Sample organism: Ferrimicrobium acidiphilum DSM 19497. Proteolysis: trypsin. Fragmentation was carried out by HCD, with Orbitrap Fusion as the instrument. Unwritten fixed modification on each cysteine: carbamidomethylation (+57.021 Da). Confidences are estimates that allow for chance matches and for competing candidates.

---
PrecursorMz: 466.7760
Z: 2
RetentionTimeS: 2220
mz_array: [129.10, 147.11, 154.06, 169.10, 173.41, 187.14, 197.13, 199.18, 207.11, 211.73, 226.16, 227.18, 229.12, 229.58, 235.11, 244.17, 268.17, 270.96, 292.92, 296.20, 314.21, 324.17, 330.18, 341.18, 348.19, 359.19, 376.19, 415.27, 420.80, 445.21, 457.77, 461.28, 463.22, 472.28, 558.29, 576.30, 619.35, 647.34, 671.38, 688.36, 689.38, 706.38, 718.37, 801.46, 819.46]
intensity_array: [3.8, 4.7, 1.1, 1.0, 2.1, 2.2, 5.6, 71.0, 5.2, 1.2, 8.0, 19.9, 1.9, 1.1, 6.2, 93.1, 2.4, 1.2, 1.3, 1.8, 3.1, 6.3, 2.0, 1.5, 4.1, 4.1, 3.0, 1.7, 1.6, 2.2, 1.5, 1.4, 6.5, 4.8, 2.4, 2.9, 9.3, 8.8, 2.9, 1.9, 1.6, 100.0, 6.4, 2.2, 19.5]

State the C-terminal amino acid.
K, that is, lysine.

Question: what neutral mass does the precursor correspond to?
It is 931.537 Da, since (m/z − 1.00728) × 2 gives that value.

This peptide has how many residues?
Residue count: 8.

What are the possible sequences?
LLSFLN(+0.98)PK
Reliability: almost certain
Next best: none in contention

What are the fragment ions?
129.10 y1-H2O, 147.11 y1, 199.18 a2, 207.11 internal SF-CO, 226.16 y2-H2O, 227.18 b2, 229.12 internal LN(+0.98), 235.11 internal SF, 244.17 y2, 296.20 b3-H2O, 314.21 b3, 330.18 internal LSF-H2O, 341.18 y3-H2O, 348.19 internal LSF, 359.19 y3, 376.19 internal FLN(+0.98), 457.77 prec-H2O^2+, 461.28 b4, 463.22 internal SFLN(+0.98), 472.28 y4, 619.35 y5, 671.38 b6-H2O, 688.36 y6-H2O, 706.38 y6, 819.46 y7

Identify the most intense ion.
Assignment for m/z 706.38: y6, i.e. the last 6 residues (SFLNPK), charge 1+.

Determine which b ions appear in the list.
b2, b3 and b4.

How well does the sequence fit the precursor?
The error is -0.5 ppm relative to the theoretical m/z of 466.7762.